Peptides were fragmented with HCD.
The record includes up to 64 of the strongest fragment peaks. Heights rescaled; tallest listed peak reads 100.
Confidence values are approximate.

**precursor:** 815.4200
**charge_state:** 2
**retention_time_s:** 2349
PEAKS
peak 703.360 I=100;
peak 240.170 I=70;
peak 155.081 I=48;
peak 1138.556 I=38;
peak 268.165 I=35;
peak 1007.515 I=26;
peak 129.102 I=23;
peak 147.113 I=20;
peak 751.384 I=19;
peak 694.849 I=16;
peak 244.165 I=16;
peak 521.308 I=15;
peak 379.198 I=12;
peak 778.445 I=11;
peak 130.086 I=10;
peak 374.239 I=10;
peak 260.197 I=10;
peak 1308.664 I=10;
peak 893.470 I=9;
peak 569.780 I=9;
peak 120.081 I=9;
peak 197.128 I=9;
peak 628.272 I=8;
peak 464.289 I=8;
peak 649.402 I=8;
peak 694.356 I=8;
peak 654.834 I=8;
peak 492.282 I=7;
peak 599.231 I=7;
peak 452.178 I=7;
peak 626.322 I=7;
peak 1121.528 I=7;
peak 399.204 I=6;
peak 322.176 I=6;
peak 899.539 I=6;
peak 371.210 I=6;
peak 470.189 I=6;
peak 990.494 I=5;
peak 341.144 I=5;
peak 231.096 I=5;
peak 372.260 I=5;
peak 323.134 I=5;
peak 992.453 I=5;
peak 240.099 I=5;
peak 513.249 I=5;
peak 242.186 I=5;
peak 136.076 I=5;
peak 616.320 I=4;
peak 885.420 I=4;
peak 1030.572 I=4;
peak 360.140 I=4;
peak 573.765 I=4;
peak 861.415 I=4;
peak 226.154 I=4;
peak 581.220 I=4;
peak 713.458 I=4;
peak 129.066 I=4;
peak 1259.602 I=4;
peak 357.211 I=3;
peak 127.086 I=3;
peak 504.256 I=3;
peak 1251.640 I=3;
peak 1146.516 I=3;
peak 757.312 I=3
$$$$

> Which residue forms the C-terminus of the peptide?
That is lysine (K).

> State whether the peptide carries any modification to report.
Yes, this peptide carries cyclisation to pyroglutamate on the N-terminus.

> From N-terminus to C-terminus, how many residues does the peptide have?
14 residues.

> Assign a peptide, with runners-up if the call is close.
(-17.03)-QIPGIMNDEKFNLK [confident]

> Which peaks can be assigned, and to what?
imm. F: 120.08
int. PG-28: 127.09
y1-18: 129.10
y1-17: 130.09
y1: 147.11
int. PG: 155.08
a2: 197.13
y2-18: 242.19
y2: 260.20
int. IPG: 268.17
b3: 322.18
y3-17: 357.21
y3: 374.24
b4: 379.20
int. PGIM: 399.20
a5: 464.29
b5: 492.28
y8^2+: 504.26
int. PGIMN: 513.25
y4: 521.31
y9^2+: 569.78
y10^2+: 626.32
int. PGIMND: 628.27
y5: 649.40
y11^2+: 654.83
y12-18^2+: 694.36
y12-17^2+: 694.85
y12^2+: 703.36
y13-17^2+: 751.38
y6: 778.45
y7: 893.47
y8-17: 990.49
y8: 1007.52
y9-17: 1121.53
y9: 1138.56
y10: 1251.64
y11: 1308.66